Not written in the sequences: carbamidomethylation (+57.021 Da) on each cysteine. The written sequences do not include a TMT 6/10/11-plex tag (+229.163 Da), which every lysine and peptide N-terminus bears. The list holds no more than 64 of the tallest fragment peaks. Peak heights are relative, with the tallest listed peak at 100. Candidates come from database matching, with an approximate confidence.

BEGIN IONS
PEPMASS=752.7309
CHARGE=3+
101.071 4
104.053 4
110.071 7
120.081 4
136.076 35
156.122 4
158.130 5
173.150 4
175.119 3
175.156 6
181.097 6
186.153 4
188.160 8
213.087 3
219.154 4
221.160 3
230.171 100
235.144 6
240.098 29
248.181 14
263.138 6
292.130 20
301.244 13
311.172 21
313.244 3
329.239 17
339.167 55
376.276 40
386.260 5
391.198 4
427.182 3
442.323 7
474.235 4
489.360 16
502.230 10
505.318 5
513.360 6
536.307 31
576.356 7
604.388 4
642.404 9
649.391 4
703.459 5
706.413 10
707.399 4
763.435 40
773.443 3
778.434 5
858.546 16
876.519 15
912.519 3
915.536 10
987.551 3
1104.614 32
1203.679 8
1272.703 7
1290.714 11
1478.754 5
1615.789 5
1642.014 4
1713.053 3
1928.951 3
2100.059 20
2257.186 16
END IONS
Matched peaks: 101.071 is immonium Q, 104.053 is immonium M, 136.076 is immonium Y, 230.171 is cleaved tag, 301.244 is a1+, 329.239 is b1+, 376.276 is y1+, 442.323 is b2+, 505.318 is y2+, 513.360 is b3+, 576.356 is y3+, 642.404 is b4+, 707.399 is y4+, 773.443 is b5+, 778.434 is y5+, 912.519 is b6-NH3+, 1478.754 is b10+
What it could be:
1) VLAEMREQYEAMAEK, probability 99%
Modified residues: only the fixed ones | Cleavages seen: 10 of 14 | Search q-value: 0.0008 | Protein: Keratin, type I cytoskeletal 15 (KRT15, P19012) | Position in protein: 274-288 | Protein's organism: Homo sapiens | Observed mass: 2255.171 Da | Order taken from the database: R6-E10

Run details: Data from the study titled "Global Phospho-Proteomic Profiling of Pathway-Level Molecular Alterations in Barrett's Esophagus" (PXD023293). The sample was obtained from Homo sapiens. Recorded for this sample: material: esophageal biopsy; multiplexed: Barrett's esophagus, paired adjacent normal and non-Barrett's control biopsies. Proteins were subjected to digestion with trypsin. The mass spectrometer was Q Exactive HF-X. The peak lists were processed by MaxQuant, which moves fragments of known charge to their 1+ m/z.